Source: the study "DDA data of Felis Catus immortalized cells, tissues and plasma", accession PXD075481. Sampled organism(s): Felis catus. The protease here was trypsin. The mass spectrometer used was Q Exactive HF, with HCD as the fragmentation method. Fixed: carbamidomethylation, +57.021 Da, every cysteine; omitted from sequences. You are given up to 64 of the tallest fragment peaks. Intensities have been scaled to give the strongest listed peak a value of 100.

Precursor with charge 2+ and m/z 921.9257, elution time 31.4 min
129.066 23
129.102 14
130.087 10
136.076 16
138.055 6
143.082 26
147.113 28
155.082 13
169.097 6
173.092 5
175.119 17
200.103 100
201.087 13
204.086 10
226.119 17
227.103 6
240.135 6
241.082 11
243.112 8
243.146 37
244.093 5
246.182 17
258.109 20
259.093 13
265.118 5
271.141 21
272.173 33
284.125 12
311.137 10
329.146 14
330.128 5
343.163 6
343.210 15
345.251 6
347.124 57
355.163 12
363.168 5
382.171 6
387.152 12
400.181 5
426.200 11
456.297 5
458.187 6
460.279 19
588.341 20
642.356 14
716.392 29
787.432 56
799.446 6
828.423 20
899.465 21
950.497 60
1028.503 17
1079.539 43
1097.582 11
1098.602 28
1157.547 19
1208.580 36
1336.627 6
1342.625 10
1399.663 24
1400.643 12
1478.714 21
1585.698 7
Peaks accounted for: y1 (175.119); y2 (272.173); y3 (343.210); y4 (456.297); y6 (642.356); y8 (828.423); y9 (899.465); y10 (1028.503); y11 (1157.547); y13 (1342.625); y14 (1399.663); y16 (1585.698); b3-H2O (240.135); b5-H2O (426.200)
Top hit: ASVGEGGQEEAGEGELAPR (secure, 99%)
Modified residues: none | Calculated monoisotopic mass: 1841.8391 Da | Precursor mass error: -1.2 ppm | Bonds covered: 12 of 18 | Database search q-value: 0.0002 | Observed mass: 1841.837 Da